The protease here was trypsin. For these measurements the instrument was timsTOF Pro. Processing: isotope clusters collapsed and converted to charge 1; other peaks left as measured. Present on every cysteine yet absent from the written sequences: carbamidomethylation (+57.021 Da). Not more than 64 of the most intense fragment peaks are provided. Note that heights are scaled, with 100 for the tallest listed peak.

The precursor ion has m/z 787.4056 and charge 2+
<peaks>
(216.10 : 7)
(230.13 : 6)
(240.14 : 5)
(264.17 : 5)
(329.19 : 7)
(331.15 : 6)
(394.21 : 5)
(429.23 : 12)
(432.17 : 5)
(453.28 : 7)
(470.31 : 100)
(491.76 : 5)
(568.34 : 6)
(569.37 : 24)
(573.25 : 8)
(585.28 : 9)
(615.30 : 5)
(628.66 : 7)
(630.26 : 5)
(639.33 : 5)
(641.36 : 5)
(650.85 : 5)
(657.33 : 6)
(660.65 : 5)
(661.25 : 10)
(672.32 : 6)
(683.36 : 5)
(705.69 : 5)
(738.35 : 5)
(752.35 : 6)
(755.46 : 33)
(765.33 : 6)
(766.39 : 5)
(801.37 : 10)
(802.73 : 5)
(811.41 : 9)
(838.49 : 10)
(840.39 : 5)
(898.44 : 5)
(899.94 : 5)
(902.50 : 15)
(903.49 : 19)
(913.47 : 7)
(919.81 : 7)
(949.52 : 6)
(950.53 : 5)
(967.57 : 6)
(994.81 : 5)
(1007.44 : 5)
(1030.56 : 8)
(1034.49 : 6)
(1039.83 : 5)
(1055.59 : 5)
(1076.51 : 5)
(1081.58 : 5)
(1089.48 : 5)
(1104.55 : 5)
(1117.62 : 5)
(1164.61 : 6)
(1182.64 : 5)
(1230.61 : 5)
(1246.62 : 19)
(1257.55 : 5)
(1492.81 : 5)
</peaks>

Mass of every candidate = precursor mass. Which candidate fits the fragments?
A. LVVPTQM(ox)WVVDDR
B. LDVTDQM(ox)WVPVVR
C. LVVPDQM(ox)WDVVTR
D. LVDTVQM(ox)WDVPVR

Option: B; peptide: LDVTDQM(ox)WVPVVR. Tally of matched b and y ions: 0 for A, 8 for B, 0 for C and 3 for D.

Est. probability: 0.99
Annotated peaks: y4 470.31, y5 569.37, y6 755.46, y7 902.50, y8 1030.56, y10 1246.62, b4 429.23, b6 672.32, y4-NH3 453.28, y7-CH4SO 838.49, y9-CH4SO 1081.58, y10-NH3(2+) 615.30